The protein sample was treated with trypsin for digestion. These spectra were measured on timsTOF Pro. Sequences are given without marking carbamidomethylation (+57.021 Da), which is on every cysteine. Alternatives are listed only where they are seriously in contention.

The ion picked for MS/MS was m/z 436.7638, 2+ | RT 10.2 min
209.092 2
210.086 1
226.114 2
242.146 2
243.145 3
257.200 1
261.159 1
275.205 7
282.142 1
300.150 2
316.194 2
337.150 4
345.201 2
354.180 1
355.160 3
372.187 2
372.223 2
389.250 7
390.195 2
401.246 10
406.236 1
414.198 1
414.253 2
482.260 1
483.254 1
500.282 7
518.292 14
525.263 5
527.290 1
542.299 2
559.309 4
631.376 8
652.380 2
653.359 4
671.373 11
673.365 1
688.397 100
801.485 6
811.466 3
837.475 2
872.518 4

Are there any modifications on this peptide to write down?
No.

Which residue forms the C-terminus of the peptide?
Lysine (K).

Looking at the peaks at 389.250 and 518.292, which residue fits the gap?
Gap 129.042: glutamate (E), residue mass 129.043.

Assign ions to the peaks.
- 275.205: y2 +KK
- 389.250: y3 +N
- 518.292: y4 +E
- 631.376: y5 +L
- 316.194: y5 2+
- 688.397: y6 +G
- 801.485: y7 +L
- 401.246: y7 2+
- 242.146: b3 +ALG
- 372.223: y3-NH3
- 500.282: y4-H2O
- 671.373: y6-NH3
- 872.518: parent
- 243.145: int(NK)
- 372.187: int(ENK)
- 414.198: int(GLEN)

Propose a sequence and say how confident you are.
  ALGLENKK: confident, 99%

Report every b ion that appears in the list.
b3.

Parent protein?
Large ribosomal subunit protein uL4 (rplD, A5FMY0), residues 145 to 152.

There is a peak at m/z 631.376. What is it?
m/z 631.376, ion y5, the last 5 residues (LENKK), charge 1+.